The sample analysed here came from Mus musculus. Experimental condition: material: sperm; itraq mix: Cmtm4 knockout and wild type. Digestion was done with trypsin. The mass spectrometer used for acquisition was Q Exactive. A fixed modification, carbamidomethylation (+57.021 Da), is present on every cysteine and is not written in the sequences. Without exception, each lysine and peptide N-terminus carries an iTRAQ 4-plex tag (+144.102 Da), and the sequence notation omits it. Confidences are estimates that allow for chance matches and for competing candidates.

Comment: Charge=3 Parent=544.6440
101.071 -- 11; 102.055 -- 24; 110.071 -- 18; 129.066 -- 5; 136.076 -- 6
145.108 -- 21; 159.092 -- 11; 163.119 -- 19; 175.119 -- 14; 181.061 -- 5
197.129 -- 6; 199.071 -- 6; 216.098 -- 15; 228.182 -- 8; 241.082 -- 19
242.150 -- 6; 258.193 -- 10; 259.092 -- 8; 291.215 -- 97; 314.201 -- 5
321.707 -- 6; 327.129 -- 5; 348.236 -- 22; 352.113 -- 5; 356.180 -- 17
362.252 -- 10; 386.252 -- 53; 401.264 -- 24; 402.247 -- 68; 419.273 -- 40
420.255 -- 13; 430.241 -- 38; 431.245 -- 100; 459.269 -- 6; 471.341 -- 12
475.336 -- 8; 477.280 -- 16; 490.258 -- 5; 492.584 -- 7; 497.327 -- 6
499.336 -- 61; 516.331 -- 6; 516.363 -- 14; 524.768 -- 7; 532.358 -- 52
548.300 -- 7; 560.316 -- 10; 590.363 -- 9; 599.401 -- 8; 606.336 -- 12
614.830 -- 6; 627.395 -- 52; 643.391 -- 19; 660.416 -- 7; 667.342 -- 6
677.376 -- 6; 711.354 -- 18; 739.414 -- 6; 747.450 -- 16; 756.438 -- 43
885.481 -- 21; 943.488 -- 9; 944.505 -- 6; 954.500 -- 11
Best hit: LQLQEESQLQK (confident, 99%)
PTMs: only the fixed ones; Formula: C65[13C]6H122N18[15N]2O23; Calculated monoisotopic mass: 1630.9134 Da; Precursor error: -2.0 ppm; Matched intensity: 59%; Source protein: Hydroxysteroid dehydrogenase-like protein 2 (Hsdl2, Q2TPA8); Protein positions: 299-309; Neutral mass: 1630.910 Da
Assigned peaks:
291.215	y_1
419.273	y_2
532.358	y_3
660.416	y_4
747.450	y_5
258.193	b_1
386.252	b_2
499.336	b_3
627.395	b_4
756.438	b_5
885.481	b_6
401.264	y_2-H2O
402.247	y_2-NH3
643.391	y_4-NH3
739.414	b_5-NH3
954.500	b_7-H2O
471.341	a_3
599.401	a_4
216.098	internal SQ
241.082	internal EE-H2O
242.150	internal QL
259.092	internal EE
101.071	immonium Q
102.055	immonium E
145.108	cleaved tag